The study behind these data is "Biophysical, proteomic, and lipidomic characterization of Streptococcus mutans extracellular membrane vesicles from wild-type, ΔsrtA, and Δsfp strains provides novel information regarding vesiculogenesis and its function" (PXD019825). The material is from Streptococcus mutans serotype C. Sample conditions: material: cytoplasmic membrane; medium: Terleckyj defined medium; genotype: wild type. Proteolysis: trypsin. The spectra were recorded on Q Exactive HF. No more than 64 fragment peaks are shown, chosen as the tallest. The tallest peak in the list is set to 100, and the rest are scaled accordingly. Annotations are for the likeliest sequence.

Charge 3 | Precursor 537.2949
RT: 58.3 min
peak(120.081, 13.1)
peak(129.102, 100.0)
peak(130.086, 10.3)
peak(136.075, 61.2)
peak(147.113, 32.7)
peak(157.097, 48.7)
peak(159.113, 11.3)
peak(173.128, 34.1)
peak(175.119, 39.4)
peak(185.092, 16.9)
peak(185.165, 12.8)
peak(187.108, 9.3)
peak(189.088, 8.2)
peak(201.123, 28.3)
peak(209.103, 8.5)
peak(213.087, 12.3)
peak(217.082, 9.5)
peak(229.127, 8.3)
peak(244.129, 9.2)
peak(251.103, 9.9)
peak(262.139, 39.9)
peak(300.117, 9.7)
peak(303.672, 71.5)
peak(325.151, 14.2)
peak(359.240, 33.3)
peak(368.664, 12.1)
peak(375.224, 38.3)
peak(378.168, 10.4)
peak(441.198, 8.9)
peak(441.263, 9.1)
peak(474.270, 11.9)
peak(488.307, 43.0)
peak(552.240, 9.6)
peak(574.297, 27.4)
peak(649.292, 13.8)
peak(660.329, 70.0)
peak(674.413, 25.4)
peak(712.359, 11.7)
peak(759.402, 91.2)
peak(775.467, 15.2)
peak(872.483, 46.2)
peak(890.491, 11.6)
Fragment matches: 129.102 [y1-H2O], 130.086 [y1-NH3], 136.075 [imm(Y)], 147.113 [y1], 244.129 [y2-H2O], 262.139 [y2], 375.224 [y3], 378.168 [int. DYV], 488.307 [y4], 674.413 [y6], 775.467 [y7], 872.483 [y8-H2O], 890.491 [y8]
Peptide: IKDYVTDTSVILN[Deamidated]K
Probability: 0.99
Could also be: -
Modifications: deamidation on N13 | Calculated monoisotopic mass: 1608.8611 Da | Protein match: Adenylosuccinate synthetase (purA, Q8DW14) | Location: 196-209 | Taxon: Streptococcus mutans | Neutral mass: 1608.863 Da